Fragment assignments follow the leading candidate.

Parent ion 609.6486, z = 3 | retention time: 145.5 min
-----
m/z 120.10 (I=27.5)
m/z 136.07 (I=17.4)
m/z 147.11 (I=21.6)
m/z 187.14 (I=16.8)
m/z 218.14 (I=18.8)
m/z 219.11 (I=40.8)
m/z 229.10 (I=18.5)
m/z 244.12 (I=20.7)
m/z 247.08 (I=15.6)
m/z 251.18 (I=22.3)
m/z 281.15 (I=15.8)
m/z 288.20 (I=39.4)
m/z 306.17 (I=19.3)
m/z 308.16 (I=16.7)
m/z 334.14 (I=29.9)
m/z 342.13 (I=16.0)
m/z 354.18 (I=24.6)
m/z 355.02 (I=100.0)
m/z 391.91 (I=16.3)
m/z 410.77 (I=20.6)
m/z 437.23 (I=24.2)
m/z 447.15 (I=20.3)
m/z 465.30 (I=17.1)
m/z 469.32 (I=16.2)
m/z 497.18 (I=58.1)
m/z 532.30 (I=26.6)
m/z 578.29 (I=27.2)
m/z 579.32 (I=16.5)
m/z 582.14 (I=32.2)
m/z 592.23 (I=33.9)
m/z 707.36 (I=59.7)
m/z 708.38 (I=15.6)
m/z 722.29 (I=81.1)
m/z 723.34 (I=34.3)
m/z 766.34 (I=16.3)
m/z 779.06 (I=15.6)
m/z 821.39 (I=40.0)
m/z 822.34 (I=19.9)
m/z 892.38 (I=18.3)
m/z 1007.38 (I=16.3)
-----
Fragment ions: 288.20 (y2) | 354.18 (b7^2) | 410.77 (b8^2) | 437.23 (a5) | 447.15 (b5-H2O or y7^2) | 465.30 (b5) | 532.30 (y4) | 578.29 (b6) | 707.36 (b7) | 708.38 (b7 iso1) | 722.29 (y5) | 723.34 (y5 iso1) | 779.06 (y13^2) | 821.39 (y6) | 822.34 (y6 iso1) | 892.38 (y7) | 1007.38 (y8)
Potential peptides:
  QAAPPIELDAVW(+3.99)EDIR, probability 90%
Mods: oxidation to kynurenine on W12
Chemical formula: C81H127N21O27
Matched intensity: 45%
Precursor neutral mass: 1825.924 Da
Residues whose order the peaks leave open: Q1-A3, E13-D14, I15-R16

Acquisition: Proteins were digested with trypsin. Precursor fragmentation: HCD. Expect fragment mass errors of up to 0.5 m/z.